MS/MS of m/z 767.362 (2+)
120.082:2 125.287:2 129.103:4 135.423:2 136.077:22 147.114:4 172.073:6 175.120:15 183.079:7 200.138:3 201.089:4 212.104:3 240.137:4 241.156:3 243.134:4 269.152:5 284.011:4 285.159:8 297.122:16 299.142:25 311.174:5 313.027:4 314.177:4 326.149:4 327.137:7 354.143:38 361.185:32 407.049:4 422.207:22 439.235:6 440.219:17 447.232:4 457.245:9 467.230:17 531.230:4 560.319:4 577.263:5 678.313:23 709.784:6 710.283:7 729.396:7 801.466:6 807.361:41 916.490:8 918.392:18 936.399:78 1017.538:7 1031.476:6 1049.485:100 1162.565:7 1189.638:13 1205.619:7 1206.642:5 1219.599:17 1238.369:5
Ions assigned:
175.12 y1 +R
361.19 y3 +GE
577.26 y5 +TD
678.31 y6 +T
807.36 y7 +E
936.40 y8 +E
1049.49 y9 +L
1162.57 y10 +L
1219.60 y11 +G
201.09 b2 +EA
918.39 y8-H2O
1031.48 y9-H2O
183.08 b2-H2O
297.12 b3-H2O
354.14 b4-H2O
467.23 b5-H2O
172.07 int. NG
243.13 int. LE
285.16 int. NGL
Possible identities:
1) EANGLLEETTDGER (99%)
Molecular formula: C61H100N18O28
Matched intensity: 64%
Backbone bonds with an ion: 10 of 13

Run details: organism=Homo sapiens. Which fragmentation method? HCD.